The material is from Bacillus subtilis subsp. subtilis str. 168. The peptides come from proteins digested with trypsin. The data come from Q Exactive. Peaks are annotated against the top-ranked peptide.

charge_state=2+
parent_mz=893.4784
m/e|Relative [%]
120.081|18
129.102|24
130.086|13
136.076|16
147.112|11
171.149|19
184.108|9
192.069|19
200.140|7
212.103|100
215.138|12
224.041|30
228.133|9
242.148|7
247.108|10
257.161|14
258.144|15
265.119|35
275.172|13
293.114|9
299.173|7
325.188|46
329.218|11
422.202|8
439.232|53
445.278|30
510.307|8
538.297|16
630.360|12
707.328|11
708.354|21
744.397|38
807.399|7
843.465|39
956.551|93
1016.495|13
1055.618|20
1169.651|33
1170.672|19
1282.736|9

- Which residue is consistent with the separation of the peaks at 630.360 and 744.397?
  Observed difference: 114.037. Matching residue: asparagine (N). Residue mass: 114.043.

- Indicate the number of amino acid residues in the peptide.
  It has 16 residues.

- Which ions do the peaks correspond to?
  147.112: y1 | 275.172: y2 | 445.278: y4 | 630.360: y6 | 744.397: y7 | 843.465: y8 | 956.551: y9 | 1055.618: y10 | 1169.651: y11 | 1282.736: y12 | 293.114: b2 | 129.102: y1-H2O | 130.086: y1-NH3 | 257.161: y2-H2O | 258.144: y2-NH3 | 265.119: a2 | 184.108: PN-CO internal | 200.140: NL-CO internal | 212.103: PN internal | 228.133: NL internal | 242.148: IQ internal | 299.173: GIQ internal | 325.188: PNL internal | 439.232: PNLN internal | 538.297: PNLNV internal | 136.076: immonium Y

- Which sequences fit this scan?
  EYPNLNVLVNNAGIQK
Posterior probability: 99%
Could also be: -

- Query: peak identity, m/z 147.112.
  It is y1 at m/z 147.112: the last residue (K), charge 1+.